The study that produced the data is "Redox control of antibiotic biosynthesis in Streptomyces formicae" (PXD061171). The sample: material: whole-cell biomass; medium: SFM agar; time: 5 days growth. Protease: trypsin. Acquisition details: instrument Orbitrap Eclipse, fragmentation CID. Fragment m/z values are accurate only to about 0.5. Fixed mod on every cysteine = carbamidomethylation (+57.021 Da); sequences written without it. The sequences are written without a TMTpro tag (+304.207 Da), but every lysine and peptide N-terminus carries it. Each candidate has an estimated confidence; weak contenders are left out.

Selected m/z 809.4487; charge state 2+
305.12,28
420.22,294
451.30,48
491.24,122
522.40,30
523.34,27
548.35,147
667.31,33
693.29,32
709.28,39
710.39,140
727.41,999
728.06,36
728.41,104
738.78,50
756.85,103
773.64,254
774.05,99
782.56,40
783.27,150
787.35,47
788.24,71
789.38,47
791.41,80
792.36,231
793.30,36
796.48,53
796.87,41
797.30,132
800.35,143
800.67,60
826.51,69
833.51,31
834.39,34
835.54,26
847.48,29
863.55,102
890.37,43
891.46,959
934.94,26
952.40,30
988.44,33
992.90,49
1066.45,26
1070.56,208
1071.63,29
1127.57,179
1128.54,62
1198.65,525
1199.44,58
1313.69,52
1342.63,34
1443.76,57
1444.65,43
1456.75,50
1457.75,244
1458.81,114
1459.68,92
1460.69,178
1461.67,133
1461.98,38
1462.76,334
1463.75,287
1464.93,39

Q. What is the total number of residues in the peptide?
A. Residue count: 13.

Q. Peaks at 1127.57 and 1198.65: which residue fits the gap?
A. That is a gap of 71.08, so it matches alanine (A) (residue mass 71.04).

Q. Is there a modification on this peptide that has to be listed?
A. The answer is no.

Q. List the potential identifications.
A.
1. DAGPFVPPSGITR	firm, 99%

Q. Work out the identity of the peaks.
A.
| m/z | ion |
|---|---|
| 420.22 | b1 |
| 491.24 | b2 |
| 548.35 | b3 |
| 709.28 | y7-18 |
| 710.39 | y7-17 |
| 727.41 | y7 |
| 792.36 | b5 |
| 793.30 | b5 isotope |
| 800.35 | precursor-18^2+ |
| 826.51 | y8 |
| 863.55 | a6 |
| 891.46 | b6 |
| 988.44 | b7 |
| 1070.56 | y10 |
| 1071.63 | y10 isotope |
| 1127.57 | y11 |
| 1128.54 | y11 isotope |
| 1198.65 | y12 |
| 1342.63 | b11 |
| 1443.76 | b12 |
| 1444.65 | b12 isotope |

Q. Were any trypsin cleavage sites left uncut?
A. The peptide contains none.